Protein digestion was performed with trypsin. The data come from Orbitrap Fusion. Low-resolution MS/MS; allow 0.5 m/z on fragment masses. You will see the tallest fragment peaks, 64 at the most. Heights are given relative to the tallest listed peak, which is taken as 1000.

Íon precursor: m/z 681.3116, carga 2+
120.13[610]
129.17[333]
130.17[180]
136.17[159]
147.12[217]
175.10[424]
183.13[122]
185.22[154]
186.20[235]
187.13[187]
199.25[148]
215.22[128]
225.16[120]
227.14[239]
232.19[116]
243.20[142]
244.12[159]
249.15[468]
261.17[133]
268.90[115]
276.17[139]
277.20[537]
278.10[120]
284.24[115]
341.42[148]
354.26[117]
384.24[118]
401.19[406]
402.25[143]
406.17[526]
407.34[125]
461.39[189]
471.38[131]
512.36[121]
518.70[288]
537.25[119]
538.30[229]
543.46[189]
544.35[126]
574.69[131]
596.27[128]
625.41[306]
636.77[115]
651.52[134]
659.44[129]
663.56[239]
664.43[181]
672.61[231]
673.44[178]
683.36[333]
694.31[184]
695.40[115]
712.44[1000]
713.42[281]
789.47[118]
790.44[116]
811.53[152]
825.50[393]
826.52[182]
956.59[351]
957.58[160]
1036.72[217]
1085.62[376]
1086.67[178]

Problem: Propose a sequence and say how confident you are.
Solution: FEEMISSHPER
Posterior probability: 99%
Alternatives: -

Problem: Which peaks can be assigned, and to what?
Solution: y1 = 175.10; a2 = 249.15; b2 = 277.20; y3-NH3 = 384.24; y3 = 401.19; y3 13C = 402.25; b3 = 406.17; b3 13C = 407.34; b4 = 537.25; y4 = 538.30; y9^2 = 543.46; y5 = 625.41; prec-H2O^2 = 672.61; y6 = 712.44; y6 13C = 713.42; y7 = 825.50; y7 13C = 826.52; y8 = 956.59; y8 13C = 957.58; y9 = 1085.62; y9 13C = 1086.67

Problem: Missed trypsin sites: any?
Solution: No missed sites.